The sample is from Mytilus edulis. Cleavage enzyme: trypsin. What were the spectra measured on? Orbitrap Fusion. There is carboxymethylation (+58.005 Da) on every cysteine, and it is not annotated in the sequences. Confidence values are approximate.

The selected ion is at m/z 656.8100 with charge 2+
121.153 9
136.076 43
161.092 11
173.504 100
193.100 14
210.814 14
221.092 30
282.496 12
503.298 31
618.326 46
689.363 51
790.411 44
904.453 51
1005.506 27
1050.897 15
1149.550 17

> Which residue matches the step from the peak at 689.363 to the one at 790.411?
Gap: 101.048 | Match: threonine (T) | Residue mass: 101.048

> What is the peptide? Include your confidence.
YGSTNTADSLQR, 99%

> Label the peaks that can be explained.
imm Y at 136.076 | a2 at 193.100 | b2 at 221.092 | y4 at 503.298 | y5 at 618.326 | y6 at 689.363 | y7 at 790.411 | y8 at 904.453 | y9 at 1005.506 | y11 at 1149.550

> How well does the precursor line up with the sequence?
The error is 0.0 ppm relative to the theoretical m/z of 656.8100.

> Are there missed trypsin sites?
Zero missed sites.